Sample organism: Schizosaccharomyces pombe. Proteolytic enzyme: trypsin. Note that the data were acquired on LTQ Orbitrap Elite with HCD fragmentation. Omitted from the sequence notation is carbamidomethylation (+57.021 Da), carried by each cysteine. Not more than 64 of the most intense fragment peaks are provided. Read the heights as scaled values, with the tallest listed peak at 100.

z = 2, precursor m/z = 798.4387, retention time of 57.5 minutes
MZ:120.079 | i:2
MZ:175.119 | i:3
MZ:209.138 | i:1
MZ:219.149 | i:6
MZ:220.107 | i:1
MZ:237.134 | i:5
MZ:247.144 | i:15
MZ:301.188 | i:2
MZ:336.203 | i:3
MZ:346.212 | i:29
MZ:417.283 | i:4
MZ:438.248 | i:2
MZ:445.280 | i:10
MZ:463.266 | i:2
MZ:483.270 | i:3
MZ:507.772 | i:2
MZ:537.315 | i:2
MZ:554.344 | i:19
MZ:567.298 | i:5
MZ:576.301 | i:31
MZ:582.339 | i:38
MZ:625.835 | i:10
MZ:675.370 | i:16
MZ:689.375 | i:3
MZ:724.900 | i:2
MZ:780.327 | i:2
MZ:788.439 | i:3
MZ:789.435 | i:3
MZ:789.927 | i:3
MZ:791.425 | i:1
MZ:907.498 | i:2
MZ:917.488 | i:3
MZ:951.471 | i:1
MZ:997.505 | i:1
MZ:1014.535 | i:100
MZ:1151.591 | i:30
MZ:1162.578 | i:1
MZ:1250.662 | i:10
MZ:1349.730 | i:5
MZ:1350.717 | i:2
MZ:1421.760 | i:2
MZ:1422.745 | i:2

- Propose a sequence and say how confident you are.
  FVVVHPEVTNWLR 0.99

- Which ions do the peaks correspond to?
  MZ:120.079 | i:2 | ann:Imm-F
MZ:175.119 | i:3 | ann:y(1)
MZ:209.138 | i:1 | ann:int(VH-CO)
MZ:219.149 | i:6 | ann:a(2)
MZ:220.107 | i:1 | ann:?
MZ:237.134 | i:5 | ann:int(VH)
MZ:247.144 | i:15 | ann:b(2)
MZ:301.188 | i:2 | ann:?
MZ:336.203 | i:3 | ann:int(VVH)
MZ:346.212 | i:29 | ann:b(3)
MZ:417.283 | i:4 | ann:a(4)
MZ:438.248 | i:2 | ann:?
MZ:445.280 | i:10 | ann:b(4)
MZ:463.266 | i:2 | ann:?
MZ:483.270 | i:3 | ann:?
MZ:507.772 | i:2 | ann:y(8) 2+
MZ:537.315 | i:2 | ann:?
MZ:554.344 | i:19 | ann:a(5)
MZ:567.298 | i:5 | ann:y(9)-H2O 2+
MZ:576.301 | i:31 | ann:y(9) 2+
MZ:582.339 | i:38 | ann:b(5)
MZ:625.835 | i:10 | ann:y(10) 2+
MZ:675.370 | i:16 | ann:y(11) 2+
MZ:689.375 | i:3 | ann:y(5)
MZ:724.900 | i:2 | ann:y(12) 2+
MZ:780.327 | i:2 | ann:?
MZ:788.439 | i:3 | ann:y(6)
MZ:789.435 | i:3 | ann:prec-H2O 2+
MZ:789.927 | i:3 | ann:prec-NH3 2+
MZ:791.425 | i:1 | ann:?
MZ:907.498 | i:2 | ann:b(8)
MZ:917.488 | i:3 | ann:y(7)
MZ:951.471 | i:1 | ann:?
MZ:997.505 | i:1 | ann:y(8)-NH3
MZ:1014.535 | i:100 | ann:y(8)
MZ:1151.591 | i:30 | ann:y(9)
MZ:1162.578 | i:1 | ann:?
MZ:1250.662 | i:10 | ann:y(10)
MZ:1349.730 | i:5 | ann:y(11)
MZ:1350.717 | i:2 | ann:?
MZ:1421.760 | i:2 | ann:b(12)
MZ:1422.745 | i:2 | ann:?

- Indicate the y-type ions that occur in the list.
  y1, y5, y6, y7, y8, y9, y10, y11 and y12.

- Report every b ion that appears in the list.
  b2, b3, b4, b5, b8 and b12.

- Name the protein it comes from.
  Pre-mRNA-splicing factor cwf4 (cwf4, P87312), residues 197 to 209.

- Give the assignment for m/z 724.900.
  m/z 724.900: y(12) 2+, the last 12 residues (VVVHPEVTNWLR), charge 2+.